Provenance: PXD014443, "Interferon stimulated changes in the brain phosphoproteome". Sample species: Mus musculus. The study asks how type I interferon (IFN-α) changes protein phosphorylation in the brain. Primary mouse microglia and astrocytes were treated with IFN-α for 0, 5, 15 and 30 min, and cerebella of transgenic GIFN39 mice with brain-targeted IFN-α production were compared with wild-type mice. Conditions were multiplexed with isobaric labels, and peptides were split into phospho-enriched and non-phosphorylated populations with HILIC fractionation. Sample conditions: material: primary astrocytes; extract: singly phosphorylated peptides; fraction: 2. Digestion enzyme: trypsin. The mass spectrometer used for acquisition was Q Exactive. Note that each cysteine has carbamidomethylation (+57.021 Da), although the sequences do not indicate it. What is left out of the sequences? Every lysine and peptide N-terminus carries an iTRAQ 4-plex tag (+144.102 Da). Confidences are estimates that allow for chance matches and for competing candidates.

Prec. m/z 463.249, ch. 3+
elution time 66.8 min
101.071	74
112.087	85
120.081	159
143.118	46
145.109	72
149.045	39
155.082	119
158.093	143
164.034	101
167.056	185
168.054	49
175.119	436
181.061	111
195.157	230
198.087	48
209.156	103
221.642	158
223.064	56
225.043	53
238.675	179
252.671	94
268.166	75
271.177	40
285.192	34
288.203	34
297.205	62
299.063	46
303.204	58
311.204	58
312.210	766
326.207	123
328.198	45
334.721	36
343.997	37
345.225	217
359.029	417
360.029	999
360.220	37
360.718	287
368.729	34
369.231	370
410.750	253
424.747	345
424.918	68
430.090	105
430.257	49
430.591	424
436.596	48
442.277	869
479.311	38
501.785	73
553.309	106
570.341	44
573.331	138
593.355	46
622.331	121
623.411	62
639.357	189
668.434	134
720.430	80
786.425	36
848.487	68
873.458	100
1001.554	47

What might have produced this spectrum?
KSFS[+79.9663]QPGLR
Match confidence: 99%

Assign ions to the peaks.
101.071 immonium Q, 112.087 immonium R-NH3, 120.081 immonium F, 145.109 whole tag, 155.082 int. PG, 158.093 y1-NH3, 175.119 y1, 209.156 b1^2, 221.642 y4^2, 252.671 b2^2, 268.166 int. PGL, 271.177 y2-NH3, 288.203 y2, 326.207 b3^2, 328.198 y3-NH3, 345.225 y3, 360.718 b4-H3PO4^2, 424.747 b5-H3PO4^2, 430.591 precursor-H3PO4^3, 442.277 y4, 501.785 b7-H3PO4^2, 553.309 y5-NH3, 570.341 y5, 623.411 a3, 639.357 y6-H3PO4, 720.430 b4-H3PO4, 786.425 y7-H3PO4, 848.487 b5-H3PO4, 873.458 y8-H3PO4

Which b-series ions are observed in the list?
b1, b2 and b3.

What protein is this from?
TBC1 domain family member 1 (Tbc1d1, Q60949), residues 228 to 236.

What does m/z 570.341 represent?
The peak at m/z 570.341 is y5: the last 5 residues (QPGLR), charge 1+.